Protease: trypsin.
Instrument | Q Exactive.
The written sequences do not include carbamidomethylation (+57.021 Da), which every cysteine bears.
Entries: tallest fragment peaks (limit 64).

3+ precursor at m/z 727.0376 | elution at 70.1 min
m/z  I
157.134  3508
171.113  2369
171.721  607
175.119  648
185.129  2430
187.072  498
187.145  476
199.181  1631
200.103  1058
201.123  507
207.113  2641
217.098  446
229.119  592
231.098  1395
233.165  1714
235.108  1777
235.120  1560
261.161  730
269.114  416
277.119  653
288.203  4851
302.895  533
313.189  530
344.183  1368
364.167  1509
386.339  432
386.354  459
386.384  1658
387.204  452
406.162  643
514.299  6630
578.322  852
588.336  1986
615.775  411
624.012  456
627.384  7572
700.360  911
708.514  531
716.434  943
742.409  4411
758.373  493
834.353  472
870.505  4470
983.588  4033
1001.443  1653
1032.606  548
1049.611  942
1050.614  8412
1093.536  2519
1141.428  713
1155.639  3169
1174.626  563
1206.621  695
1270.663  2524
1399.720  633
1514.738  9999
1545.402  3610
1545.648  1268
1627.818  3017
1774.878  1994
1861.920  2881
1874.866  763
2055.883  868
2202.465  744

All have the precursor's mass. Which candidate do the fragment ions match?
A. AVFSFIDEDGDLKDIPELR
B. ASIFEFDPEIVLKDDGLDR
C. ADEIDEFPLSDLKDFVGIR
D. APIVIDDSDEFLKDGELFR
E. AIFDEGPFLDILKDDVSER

It is A, AVFSFIDEDGDLKDIPELR.

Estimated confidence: 0.99
Matched peaks: 171.113 b2, 175.119 y1, 201.123 int ID-CO, 207.113 int FS-CO, 217.098 int FS-H2O, 229.119 int ID, 233.165 int FI-CO, 235.108 int FS, 261.161 int FI, 288.203 y2, 387.204 b4-H2O, 514.299 y4, 578.322 y10 2+, 627.384 y5, 700.360 y12 2+, 742.409 y6, 870.505 y7, 983.588 y8, 1155.639 y10, 1270.663 y11, 1399.720 y12, 1514.738 y13, 1627.818 y14, 1774.878 y15, 1861.920 y16, 1874.866 b17-NH3